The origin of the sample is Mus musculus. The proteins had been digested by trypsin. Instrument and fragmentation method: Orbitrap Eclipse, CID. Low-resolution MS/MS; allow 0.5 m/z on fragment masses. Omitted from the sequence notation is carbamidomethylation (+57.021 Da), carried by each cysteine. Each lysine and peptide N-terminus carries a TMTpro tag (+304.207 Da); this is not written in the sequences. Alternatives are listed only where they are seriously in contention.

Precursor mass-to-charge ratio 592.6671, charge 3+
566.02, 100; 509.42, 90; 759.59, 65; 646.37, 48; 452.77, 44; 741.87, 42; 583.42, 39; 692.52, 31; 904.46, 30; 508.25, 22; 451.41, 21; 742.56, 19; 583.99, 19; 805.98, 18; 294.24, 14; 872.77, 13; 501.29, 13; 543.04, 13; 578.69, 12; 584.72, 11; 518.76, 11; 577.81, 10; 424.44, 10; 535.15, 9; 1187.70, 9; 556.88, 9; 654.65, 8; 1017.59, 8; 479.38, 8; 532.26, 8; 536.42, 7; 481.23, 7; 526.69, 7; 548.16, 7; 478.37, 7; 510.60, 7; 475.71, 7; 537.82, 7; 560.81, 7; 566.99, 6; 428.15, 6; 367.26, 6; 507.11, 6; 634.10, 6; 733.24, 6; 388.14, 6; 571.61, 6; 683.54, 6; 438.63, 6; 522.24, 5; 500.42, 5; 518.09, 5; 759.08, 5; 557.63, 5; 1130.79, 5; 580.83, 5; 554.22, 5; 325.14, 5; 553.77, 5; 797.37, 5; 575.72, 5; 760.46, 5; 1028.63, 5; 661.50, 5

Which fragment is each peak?
y2 at 294.24, b5 2+ at 452.77, b6-H2O 2+ at 500.42, b6 2+ at 509.42, b7-H2O 2+ at 556.88, b7 2+ at 566.02, y6 at 646.37, b3 at 661.50, b10-H2O 2+ at 683.54, b10 2+ at 692.52, b11 2+ at 741.87, y7 at 759.59, y7 isotope at 760.46, b12 2+ at 805.98, y8 at 872.77, b5 at 904.46, b6 at 1017.59, b7 at 1130.79, b8 at 1187.70

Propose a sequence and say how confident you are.
1) ELNNEILGPVVQF | 99%

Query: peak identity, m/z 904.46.
The m/z 904.46 peak is b5, meaning the first 5 residues (ELNNE), charge 1+.